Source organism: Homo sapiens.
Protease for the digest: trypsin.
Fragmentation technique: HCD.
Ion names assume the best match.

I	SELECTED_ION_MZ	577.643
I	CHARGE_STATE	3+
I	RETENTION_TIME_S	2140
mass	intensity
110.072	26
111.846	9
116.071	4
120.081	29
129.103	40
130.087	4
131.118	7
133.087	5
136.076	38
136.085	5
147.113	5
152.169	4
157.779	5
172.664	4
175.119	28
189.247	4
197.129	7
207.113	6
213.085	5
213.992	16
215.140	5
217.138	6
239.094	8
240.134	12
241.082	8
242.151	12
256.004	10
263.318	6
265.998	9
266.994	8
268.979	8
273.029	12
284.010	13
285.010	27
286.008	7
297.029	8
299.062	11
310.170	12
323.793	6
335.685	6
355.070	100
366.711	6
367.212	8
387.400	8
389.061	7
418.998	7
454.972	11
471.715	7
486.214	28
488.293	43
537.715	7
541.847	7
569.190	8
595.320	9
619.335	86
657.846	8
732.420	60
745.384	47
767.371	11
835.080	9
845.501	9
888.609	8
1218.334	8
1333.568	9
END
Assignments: 175.12 is y1 | 488.29 is y4 | 619.34 is y5 | 310.17 is y5++ | 732.42 is y6 | 366.71 is y6++ | 845.50 is y7 | 745.38 is y12++ | 242.15 is b2
Call: IQKEEEEILMANKR - 99%
Modifications: none
Molecular formula: C73H127N21O25S
Calculated monoisotopic mass: 1729.9033 Da
Source protein: Angiomotin (AMOT, Q4VCS5)
Protein positions: 727-740
Taxon: Homo sapiens
Measured neutral mass: 1729.907 Da
Order not fixed by the main ion series: I1-Q2, K3-E7, A11-K13